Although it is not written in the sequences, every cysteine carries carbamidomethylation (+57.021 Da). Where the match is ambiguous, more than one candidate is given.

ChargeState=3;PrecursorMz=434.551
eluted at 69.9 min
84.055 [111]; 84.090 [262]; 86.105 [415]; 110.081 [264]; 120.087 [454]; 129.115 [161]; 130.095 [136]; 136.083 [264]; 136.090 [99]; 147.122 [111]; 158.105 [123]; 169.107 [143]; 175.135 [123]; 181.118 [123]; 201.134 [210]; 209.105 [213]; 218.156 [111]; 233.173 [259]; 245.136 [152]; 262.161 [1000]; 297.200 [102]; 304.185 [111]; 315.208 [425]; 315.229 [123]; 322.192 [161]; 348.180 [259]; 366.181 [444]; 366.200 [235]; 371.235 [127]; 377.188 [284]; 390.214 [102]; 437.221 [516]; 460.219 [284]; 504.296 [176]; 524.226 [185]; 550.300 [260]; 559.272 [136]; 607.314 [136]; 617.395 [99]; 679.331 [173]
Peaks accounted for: 366.18 b3, 437.22 b4, 550.30 b5, 679.33 b6, 460.22 y8-NH3++, 129.12 imm R
Peptide call: DIHALEVM[Oxidation]DSR (0.90)
Modifications: oxidation on M8; Share of listed intensity explained: 20%; Backbone bonds with an ion: 4 of 10; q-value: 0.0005

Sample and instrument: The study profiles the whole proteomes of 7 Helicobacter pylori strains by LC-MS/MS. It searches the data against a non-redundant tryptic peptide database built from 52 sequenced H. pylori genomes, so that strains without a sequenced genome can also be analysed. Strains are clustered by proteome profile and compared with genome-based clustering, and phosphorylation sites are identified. Sample details: organism: Helicobacter pylori. Protease: trypsin.